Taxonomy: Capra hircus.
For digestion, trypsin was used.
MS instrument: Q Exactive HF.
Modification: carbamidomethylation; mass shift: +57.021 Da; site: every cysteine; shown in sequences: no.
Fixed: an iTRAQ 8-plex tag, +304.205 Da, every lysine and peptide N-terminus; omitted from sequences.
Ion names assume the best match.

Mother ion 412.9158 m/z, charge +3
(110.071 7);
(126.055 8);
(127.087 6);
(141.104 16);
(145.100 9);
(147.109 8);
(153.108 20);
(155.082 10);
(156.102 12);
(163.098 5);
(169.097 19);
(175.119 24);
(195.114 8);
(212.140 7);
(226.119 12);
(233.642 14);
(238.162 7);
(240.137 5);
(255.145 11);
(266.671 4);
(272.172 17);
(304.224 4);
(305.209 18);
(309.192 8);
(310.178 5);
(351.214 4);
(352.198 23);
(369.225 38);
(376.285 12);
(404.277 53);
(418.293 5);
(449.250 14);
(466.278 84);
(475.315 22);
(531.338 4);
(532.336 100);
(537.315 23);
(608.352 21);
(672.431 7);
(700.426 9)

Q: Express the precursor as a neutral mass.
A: 1235.726 Da [(m/z − 1.00728) × 3].

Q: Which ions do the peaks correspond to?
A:
175.119 y1 +R
272.172 y2 +P
369.225 y3 +P
466.278 y4 +P
233.642 y4^2+
537.315 y5 +A
608.352 y6 +A
404.277 b1 +V
475.315 b2 +A
532.336 b3 +G
700.426 b5 +PA
255.145 y2-NH3
351.214 y3-H2O
352.198 y3-NH3
449.250 y4-NH3
376.285 a1
672.431 a5
127.087 internal-GP-CO
155.082 internal-GP
169.097 internal-PA
195.114 internal-PP
226.119 internal-AGP
240.137 internal-PAA

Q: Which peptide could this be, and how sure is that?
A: {"VAGPAAPPPR": 0.99}

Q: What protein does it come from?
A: Synemin (SYNM, A0A452EWP1), residues 170 to 179.

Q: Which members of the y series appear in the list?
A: y1, y2, y3, y4, y5 and y6.